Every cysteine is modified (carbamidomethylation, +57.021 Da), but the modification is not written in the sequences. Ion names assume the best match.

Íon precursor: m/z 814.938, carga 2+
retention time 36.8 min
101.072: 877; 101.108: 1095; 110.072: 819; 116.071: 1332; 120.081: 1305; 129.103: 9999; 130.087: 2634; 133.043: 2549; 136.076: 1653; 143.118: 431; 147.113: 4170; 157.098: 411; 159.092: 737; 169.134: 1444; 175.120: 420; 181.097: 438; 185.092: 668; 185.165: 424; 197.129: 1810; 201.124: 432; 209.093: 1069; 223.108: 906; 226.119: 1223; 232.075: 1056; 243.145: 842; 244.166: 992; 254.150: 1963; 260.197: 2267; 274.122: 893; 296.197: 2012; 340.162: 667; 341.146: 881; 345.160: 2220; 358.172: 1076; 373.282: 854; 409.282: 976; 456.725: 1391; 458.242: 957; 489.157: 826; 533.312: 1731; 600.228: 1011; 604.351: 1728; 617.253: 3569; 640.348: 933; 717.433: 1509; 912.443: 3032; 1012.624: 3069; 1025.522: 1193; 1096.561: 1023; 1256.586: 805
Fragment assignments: 147.113 [y1] | 260.197 [y2] | 373.282 [y3] | 533.312 [y4] | 604.351 [y5] | 717.433 [y6] | 1012.624 [y9] | 243.145 [b2] | 358.172 [b3] | 617.253 [b6] | 912.443 [b9] | 456.725 [b9++] | 1025.522 [b10] | 1096.561 [b11] | 1256.586 [b12] | 129.103 [y1-H2O] | 130.087 [y1-NH3] | 226.119 [b2-NH3] | 340.162 [b3-H2O] | 341.146 [b3-NH3] | 600.228 [b6-NH3] | 101.108 [a1] | 169.134 [int PV-CO] | 197.129 [int PV] | 232.075 [int AC] | 274.122 [int CL] | 296.197 [int PVV] | 345.160 [int IAC] | 409.282 [int PVVI] | 458.242 [int IACL] | 640.348 [int PVVIAC] | 133.043 [imm C(cam)]
Possible identities:
1. KNDSGDPVVIACLIK | 99%
Chemical formula: C70H121N19O23S | Calculated mass: 1627.8603 Da | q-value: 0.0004 | Neutral mass: 1627.861 Da | Order not fixed by the main ion series: K1-N2, S4-D6, P7-V9

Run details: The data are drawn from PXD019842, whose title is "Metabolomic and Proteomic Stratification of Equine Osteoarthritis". The sample under study is from Equus caballus. Conditions of this sample: material: synovial fluid; extract: native (no depletion). The peptides result from digestion with trypsin. Data acquired on Q Exactive.